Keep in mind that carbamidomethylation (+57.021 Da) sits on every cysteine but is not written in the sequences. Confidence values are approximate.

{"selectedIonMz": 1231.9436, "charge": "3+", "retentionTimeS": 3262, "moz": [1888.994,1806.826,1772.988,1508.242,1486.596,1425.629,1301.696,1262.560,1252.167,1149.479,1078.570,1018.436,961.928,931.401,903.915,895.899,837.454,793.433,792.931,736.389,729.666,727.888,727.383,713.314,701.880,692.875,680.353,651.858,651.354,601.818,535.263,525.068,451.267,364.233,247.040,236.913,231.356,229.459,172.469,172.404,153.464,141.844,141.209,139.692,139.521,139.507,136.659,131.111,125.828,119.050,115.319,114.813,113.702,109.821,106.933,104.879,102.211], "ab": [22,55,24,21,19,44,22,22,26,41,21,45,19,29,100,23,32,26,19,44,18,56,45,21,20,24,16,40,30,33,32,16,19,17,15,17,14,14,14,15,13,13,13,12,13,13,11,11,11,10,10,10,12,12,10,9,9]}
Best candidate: LIHSMVAHLEAVTSLAVDPNGLYLMSGSHDCSIR (90%)
PTMs: only the fixed ones; Formula: C159H257N45O50S3; Monoisotopic mass: 3692.8113 Da; Intensity explained: 58%; Bond coverage: 15 of 33; Taxon: Homo sapiens; Order not fixed by the main ion series: L1-H3, M5-A11, S14-A16, P19-G21, G27-D30, C31-R34
Matched peaks: {"364.233": "b3", "451.267": "b4", "535.263": "y4", "601.818": "b11 2+", "651.354": "b12 2+", "651.858": "b12 2+ isotope", "692.875": "b13-H2O 2+", "701.880": "b13 2+", "713.314": "y12 2+", "736.389": "b14-H2O 2+", "792.931": "b15-H2O 2+", "793.433": "b15-H2O 2+ isotope", "837.454": "b16 2+", "903.915": "y16 2+", "931.401": "y8", "1018.436": "y9", "1078.570": "b21 2+", "1149.479": "y10", "1262.560": "y11", "1301.696": "b12", "1425.629": "y12", "1772.988": "b17", "1806.826": "y16"}

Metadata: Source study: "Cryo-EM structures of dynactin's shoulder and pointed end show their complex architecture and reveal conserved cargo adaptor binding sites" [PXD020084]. The sample was prepared from Homo sapiens. Purified dynactin crosslinked with BS3, acetone precipitated, reduced, alkylated, Lys-C/trypsin digested; crosslinks enriched by SCX or peptide SEC fractionation; nanoLC on 50 cm EASY-Spray column, Orbitrap Fusion Lumos data-dependent acquisition. Sample details: run type: fraction series; material: purified dynactin complex from brain; treatment: BS3 crosslinking; dose: 1.5 mM BS3; time: 2 hours crosslinking at 4 °C; extract: peptide size exclusion crosslink enrichment; fraction: SEC fraction 8. The proteins were cleaved with trypsin. MS used: Orbitrap Fusion Lumos.